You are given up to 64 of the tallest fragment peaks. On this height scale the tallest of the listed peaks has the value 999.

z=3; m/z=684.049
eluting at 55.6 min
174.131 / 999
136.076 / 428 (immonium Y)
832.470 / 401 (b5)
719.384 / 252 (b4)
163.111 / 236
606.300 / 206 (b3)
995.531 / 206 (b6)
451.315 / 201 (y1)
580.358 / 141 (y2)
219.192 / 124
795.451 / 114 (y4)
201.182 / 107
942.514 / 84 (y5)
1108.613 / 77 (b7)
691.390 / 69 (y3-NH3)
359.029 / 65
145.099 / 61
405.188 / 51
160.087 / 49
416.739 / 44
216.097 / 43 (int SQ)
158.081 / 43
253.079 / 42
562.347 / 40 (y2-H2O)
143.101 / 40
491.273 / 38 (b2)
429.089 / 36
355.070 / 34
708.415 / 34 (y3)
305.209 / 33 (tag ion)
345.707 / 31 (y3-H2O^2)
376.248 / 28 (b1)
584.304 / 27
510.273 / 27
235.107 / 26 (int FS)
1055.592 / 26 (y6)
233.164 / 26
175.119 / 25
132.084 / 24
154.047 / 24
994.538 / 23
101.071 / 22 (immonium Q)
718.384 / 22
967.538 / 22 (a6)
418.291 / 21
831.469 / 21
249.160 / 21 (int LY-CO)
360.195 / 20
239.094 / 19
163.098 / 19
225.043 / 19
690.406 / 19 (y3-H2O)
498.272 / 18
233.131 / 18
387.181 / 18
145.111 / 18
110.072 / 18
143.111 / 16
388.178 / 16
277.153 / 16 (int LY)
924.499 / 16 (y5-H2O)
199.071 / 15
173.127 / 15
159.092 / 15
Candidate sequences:
* (itraq8)-ADDILYLFSQEK(itraq8): 99%
Mods: an iTRAQ 8-plex tag on the N-terminus and an iTRAQ 8-plex tag on K12
Elemental formula: C80[13C]14H148N20[15N]2O28
Theoretical neutral mass: 2049.1244 Da
Cleavages seen: 11 of 11
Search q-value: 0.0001
Observed mass: 2049.125 Da

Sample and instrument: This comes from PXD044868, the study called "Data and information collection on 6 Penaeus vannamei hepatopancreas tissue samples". organism=Penaeus vannamei. Shrimp (Penaeus vannamei) were injected with dsRNA against interferon regulatory factor (PvIRF) or control EGFP dsRNA, then infected with white spot syndrome virus 12 h later. Hepatopancreas was collected 12 h after infection, pooled into three subgroups per group, and profiled by iTRAQ quantitative proteomics. Conditions of this sample: material: hepatopancreas; treatment: white spot syndrome virus infection; time: 12 h post infection. The proteins had been digested by trypsin. Acquired on Q Exactive HF.